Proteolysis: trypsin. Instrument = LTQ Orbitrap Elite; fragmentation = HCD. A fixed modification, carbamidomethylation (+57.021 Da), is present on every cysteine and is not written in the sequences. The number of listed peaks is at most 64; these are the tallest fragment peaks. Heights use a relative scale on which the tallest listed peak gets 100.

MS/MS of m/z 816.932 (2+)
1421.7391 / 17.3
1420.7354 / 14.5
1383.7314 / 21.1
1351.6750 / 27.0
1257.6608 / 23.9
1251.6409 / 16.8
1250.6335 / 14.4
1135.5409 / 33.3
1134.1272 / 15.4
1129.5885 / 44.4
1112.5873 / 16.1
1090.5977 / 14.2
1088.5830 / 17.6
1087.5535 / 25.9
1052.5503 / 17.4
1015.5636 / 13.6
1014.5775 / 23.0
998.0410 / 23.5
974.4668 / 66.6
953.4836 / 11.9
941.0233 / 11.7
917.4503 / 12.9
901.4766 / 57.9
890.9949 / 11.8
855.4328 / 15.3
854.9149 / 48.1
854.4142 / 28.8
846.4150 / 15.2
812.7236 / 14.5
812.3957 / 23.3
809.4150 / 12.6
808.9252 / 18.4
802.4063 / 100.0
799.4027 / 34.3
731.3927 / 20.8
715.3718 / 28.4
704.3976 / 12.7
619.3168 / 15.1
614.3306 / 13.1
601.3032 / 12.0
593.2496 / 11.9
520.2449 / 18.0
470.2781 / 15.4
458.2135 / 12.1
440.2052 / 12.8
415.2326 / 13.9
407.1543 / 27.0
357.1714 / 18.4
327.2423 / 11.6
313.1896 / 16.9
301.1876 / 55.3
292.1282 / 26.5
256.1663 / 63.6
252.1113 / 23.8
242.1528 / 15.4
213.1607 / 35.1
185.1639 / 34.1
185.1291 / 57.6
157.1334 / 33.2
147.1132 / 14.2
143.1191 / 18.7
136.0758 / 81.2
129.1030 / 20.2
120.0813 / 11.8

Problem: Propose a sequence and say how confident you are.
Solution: {"VLYQDLVSTAQNPGK": 0.99}

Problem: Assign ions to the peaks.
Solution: y1-H2O at 129.10 | immonium Y at 136.08 | y1 at 147.11 | a2 at 185.16 | b2 at 213.16 | y3 at 301.19 | y4 at 415.23 | internal-LYQD at 520.24 | b5-H2O at 601.30 | y6 at 614.33 | b5 at 619.32 | y7 at 715.37 | y8 at 802.41 | y9 at 901.48 | y10 at 1014.58 | b10 at 1090.60 | y11 at 1129.59 | y12 at 1257.66